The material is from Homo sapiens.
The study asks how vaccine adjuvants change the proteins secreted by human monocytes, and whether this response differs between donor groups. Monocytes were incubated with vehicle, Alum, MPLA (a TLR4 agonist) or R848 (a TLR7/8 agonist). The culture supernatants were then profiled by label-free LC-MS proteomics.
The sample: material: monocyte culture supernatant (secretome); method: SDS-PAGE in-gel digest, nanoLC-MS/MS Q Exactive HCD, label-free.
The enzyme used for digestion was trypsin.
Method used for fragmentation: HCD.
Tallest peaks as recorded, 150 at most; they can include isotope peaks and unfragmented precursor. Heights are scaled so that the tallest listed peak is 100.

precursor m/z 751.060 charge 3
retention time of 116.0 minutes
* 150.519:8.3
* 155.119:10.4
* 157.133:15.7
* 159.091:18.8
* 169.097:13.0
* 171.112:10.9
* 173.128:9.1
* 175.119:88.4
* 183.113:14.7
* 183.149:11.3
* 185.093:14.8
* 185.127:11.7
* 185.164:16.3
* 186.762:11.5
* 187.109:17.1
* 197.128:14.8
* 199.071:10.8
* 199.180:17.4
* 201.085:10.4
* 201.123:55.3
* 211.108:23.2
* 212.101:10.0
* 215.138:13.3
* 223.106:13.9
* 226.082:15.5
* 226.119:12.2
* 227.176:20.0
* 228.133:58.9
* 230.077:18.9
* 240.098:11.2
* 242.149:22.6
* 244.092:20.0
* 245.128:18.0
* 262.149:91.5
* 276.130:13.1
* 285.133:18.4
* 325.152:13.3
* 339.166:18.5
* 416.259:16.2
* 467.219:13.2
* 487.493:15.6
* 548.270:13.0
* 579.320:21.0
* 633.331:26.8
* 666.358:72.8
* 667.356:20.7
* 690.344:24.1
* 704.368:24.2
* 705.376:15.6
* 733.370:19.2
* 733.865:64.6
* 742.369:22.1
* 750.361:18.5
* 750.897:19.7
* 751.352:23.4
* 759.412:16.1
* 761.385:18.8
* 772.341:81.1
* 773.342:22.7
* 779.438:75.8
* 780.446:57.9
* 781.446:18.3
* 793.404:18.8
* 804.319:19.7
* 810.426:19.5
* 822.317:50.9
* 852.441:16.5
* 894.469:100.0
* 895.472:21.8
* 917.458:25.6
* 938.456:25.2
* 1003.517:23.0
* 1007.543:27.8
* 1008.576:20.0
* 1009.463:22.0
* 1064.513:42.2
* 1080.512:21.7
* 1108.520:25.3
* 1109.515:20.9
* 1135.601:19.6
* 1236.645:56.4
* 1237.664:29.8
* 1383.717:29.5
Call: LNQQFVHFTQLDLSYLQR picked at isotope +1 [highly likely]
Mods: none
Molecular formula: C103H156N28O29
Calculated mass: 2249.1593 Da
Matched intensity: 36%
Protein match: Alpha-1,3-mannosyl-glycoprotein 2-beta-N-acetylglucosaminyltransferase (MGAT1, P26572)
Observed mass: 2250.158 Da (M+1 peak)
What each peak is: 175.119 is y(1), 211.108 is b(2)-NH3, 228.133 is b(2), 339.166 is b(3)-NH3, 416.259 is y(3), 467.219 is b(4)-NH3, 579.320 is y(4), 666.358 is y(5), 667.356 is y(5) M+1, 779.438 is y(6), 780.446 is y(6) M+1, 781.446 is y(6) M+2, 810.426 is y(13)++, 894.469 is y(7), 895.472 is y(7) M+1, 1003.517 is y(16)-NH3++, 1007.543 is y(8), 1135.601 is y(9), 1236.645 is y(10), 1383.717 is y(11)